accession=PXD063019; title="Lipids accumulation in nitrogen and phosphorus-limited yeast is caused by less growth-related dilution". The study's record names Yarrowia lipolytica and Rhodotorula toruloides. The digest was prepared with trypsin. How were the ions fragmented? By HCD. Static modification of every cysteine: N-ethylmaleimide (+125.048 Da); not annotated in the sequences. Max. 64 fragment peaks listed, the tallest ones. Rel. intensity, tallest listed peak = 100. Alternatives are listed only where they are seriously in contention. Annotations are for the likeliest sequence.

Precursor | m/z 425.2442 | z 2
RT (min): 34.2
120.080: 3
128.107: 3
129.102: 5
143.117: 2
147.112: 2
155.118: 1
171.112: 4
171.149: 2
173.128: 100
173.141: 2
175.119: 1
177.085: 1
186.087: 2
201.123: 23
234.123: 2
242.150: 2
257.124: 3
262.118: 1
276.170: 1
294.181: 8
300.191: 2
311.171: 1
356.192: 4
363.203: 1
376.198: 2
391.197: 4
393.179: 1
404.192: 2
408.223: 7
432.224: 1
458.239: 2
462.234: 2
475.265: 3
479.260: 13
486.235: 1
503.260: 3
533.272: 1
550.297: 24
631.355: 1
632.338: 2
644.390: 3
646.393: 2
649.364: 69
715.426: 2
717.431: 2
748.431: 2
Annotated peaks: 147.11 is y(1), 294.18 is y(2), 408.22 is y(3), 479.26 is y(4), 550.30 is y(5), 649.36 is y(6), 748.43 is y(7), 201.12 is b(2), 300.19 is b(3), 129.10 is y(1)-H2O, 276.17 is y(2)-H2O, 391.20 is y(3)-NH3, 462.23 is y(4)-NH3, 533.27 is y(5)-NH3, 632.34 is y(6)-NH3, 173.13 is a(2), 143.12 is int VA-CO, 171.11 is int VA, 186.09 is int AN, 234.12 is int NF-CO, 242.15 is int VAA, 257.12 is int AAN, 262.12 is int NF, 356.19 is int VAAN, 404.19 is int AANF, 120.08 is imm. F
Match: TVVAANFK
Estimated confidence: almost certain
Modifications: none; Theoretical neutral mass: 848.4756 Da; Precursor mass error: -2.1 ppm; Share of listed intensity explained: 89%; Bonds covered: 7 of 7; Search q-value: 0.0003; Peptide ends: one end was not made by the enzyme; Order taken from the database: none